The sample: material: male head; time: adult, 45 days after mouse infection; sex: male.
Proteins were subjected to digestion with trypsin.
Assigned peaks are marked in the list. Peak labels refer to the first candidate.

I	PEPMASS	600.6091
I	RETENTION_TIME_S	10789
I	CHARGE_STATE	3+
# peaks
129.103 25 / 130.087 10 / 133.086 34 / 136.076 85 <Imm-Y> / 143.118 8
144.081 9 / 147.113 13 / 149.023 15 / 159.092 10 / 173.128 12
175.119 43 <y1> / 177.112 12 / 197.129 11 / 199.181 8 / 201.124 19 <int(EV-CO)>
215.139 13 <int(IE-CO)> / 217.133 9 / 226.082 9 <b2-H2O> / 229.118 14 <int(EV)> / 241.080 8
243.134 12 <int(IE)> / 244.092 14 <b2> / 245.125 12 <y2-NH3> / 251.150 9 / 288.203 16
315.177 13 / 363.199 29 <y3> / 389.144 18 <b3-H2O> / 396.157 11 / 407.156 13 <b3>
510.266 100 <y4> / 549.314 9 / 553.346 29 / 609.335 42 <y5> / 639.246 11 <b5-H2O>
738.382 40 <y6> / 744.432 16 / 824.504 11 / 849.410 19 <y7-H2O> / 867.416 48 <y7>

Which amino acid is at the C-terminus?
Arginine, R.

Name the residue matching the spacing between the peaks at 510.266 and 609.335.
Measured gap 99.069 versus residue mass 99.068: a match to valine (V).

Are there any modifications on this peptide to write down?
Negative.

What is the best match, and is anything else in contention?
ENYYSYIEEVFTSR
Assignment confidence: firm, 99%

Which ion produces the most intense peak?
m/z 510.266 is due to y4, that is, the last 4 residues (FTSR), charge 1+.

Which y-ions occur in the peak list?
y1, y3, y4, y5, y6 and y7.

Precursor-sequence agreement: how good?
With a calculated m/z of 600.6089, the error comes to +0.3 ppm.